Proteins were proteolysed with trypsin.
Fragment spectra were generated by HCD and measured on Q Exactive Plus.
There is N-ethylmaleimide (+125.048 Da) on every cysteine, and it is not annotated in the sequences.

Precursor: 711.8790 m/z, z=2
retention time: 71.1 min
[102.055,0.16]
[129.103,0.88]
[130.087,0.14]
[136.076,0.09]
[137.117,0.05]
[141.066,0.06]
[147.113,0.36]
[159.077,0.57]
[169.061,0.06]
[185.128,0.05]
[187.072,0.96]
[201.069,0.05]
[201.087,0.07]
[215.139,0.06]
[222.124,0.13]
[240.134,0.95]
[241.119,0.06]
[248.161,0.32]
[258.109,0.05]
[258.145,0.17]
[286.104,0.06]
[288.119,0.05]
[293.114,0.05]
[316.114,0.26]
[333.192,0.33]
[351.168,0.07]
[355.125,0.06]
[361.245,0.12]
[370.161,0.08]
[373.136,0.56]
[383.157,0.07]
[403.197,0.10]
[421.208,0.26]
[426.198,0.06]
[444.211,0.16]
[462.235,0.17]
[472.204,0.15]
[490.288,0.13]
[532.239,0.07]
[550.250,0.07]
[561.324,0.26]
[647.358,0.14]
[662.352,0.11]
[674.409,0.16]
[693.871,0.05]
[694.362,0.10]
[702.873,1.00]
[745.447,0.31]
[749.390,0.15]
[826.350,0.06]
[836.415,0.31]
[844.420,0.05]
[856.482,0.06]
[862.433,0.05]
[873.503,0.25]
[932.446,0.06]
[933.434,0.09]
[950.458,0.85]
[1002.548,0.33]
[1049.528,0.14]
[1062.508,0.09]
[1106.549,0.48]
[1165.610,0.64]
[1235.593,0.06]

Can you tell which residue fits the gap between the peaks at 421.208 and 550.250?
The gap is 129.042, which matches glutamate (E), residue mass 129.043.

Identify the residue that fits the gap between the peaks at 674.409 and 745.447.
The two peaks differ by 71.038; this matches alanine (A), residue mass 71.037.

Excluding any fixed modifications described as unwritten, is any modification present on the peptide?
No, none to report.

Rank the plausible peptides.
EKYEQAIAEITK, probability 0.99

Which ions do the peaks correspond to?
147.113 is y1; 248.161 is y2; 361.245 is y3; 490.288 is y4; 561.324 is y5; 674.409 is y6; 745.447 is y7; 873.503 is y8; 1002.548 is y9; 1165.610 is y10; 647.358 is y11^2; 258.145 is b2; 421.208 is b3; 550.250 is b4; 862.433 is b7; 1062.508 is b9; 129.103 is y1-18; 130.087 is y1-17; 856.482 is y8-17; 240.134 is b2-18; 241.119 is b2-17; 403.197 is b3-18; 532.239 is b4-18; 844.420 is b7-18; 102.055 is a1; 702.873 is prec-18^2; 185.128 is internal-AI; 201.087 is internal-AE; 215.139 is internal-IT; 258.109 is internal-EQ; 293.114 is internal-YE; 136.076 is Imm-Y
Probable second peptide in the scan: DAEGVNSSSIEWK, 2+, precursor 711.33. Ions: 187.072 is b2; 316.114 is b3; 333.192 is y2; 373.136 is b4; 462.235 is y3; 472.204 is b5; 662.352 is y5; 836.415 is y7; 950.458 is y8; 1049.528 is y9; 1106.549 is y10; 1235.593 is y11